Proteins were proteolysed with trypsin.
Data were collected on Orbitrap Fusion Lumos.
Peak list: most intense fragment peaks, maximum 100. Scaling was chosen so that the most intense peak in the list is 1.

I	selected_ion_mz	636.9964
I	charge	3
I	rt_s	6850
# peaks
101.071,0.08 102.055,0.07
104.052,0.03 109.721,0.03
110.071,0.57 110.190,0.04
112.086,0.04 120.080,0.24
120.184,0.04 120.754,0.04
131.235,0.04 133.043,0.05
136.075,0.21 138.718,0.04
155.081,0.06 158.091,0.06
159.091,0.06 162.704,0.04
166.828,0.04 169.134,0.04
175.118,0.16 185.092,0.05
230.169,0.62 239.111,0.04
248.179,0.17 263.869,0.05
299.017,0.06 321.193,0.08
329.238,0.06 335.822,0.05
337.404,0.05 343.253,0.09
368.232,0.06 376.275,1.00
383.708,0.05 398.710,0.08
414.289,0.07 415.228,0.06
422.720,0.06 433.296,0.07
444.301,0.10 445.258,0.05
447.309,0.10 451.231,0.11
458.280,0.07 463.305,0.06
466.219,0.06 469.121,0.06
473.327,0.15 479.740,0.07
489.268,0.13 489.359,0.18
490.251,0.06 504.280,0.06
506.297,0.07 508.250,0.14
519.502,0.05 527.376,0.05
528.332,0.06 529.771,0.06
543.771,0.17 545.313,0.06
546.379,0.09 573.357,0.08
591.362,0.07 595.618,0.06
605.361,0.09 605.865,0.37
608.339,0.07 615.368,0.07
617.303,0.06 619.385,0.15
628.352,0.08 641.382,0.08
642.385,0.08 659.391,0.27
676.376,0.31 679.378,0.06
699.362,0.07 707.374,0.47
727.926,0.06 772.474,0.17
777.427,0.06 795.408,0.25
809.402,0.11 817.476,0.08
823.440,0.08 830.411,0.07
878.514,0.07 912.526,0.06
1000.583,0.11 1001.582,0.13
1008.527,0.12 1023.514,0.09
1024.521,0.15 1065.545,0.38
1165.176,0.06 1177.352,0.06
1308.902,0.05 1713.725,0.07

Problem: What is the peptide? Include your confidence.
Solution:
1. (tmt)-VC(cam)FAHGGGAFPFTVGR (confidence 0.99)

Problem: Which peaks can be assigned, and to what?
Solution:
230.169,intact tag
110.071,Imm-H
707.374,b4
1065.545,y11
676.376,y6
120.080,Imm-F
543.771,b9²⁺
175.118,y1
508.250,b8²⁺
489.268,b2
1008.527,y10
451.231,b6²⁺
823.440,y7
608.339,a3
479.740,b7²⁺
830.411,b14-H2O²⁺
329.238,b1
158.091,y1-NH3
617.303,b10²⁺
415.228,y4-NH3
422.720,b5²⁺
679.378,a4
133.043,Imm-C(cam)
112.086,Imm-R-NH3